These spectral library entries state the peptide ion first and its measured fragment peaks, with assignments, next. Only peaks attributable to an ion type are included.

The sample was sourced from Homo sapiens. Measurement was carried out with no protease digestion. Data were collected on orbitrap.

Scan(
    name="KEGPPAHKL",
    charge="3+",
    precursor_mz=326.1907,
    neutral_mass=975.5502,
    mz=[315.1673, 565.3481, 397.2570, 298.1407, 260.1976, 412.2204, 662.4006, 306.1565, 468.2945, 434.2528, 240.1349, 297.1570, 395.1936, 337.1984, 830.4534],
    intensity=[100, 85, 74, 70, 66, 40, 39, 36, 34, 27, 21, 21, 17, 15, 15],
    annotation=["b3", "y5", "y3", "b3-NH3", "y2", "b4", "y6", "internal PAH", "y4", "internal PAHK", "b2-H2O", "b3-H2O", "b4-NH3", "internal AHK", "y8-H2O"]
)
Assignment confidence: 99%

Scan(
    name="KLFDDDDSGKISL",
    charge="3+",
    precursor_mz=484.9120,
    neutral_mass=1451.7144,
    mz=[120.0812, 371.2457, 132.1023, 734.3384, 517.3359, 619.3105, 386.2411, 504.2824, 849.3647, 219.1345, 975.4125, 273.1570, 389.2559, 299.2091, 201.1239, 242.1872, 604.3684, 493.1580, 993.4269],
    intensity=[100, 90, 70, 63, 59, 59, 58, 42, 38, 35, 32, 29, 27, 25, 25, 24, 20, 18, 16],
    annotation=["immonium F", "b3-H2O", "y1", "b6", "y5", "b5", "internal SGKI", "b4", "b7", "y2", "b9-H2O", "internal SGK", "b3", "internal GKI", "y2-H2O", "b2", "y6", "internal FDDD", "b9"]
)
Assignment confidence: 99%

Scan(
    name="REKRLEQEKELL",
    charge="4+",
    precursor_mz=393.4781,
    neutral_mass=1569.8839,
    mz=[1326.7131, 1197.6721, 1308.7018, 1069.5782, 1411.8036, 1298.7205, 1041.5825, 132.1023, 1180.6438, 812.4747, 1052.5535, 1439.8024, 470.7706, 285.6779, 590.3364, 784.4808, 923.5113, 286.1520, 526.2888, 399.8966],
    intensity=[100, 99, 85, 71, 65, 54, 49, 41, 25, 20, 17, 16, 16, 10, 9, 8, 7, 7, 7, 5],
    annotation=["b10", "b9", "b10-H2O", "b8", "a11", "a10", "a8", "y1", "b9-NH3", "b6", "b8-NH3", "b11", "b7++", "b4++", "b9-H2O++", "a6", "b7-NH3", "b2", "b8-H2O++", "b9+++"]
)
Assignment confidence: 99%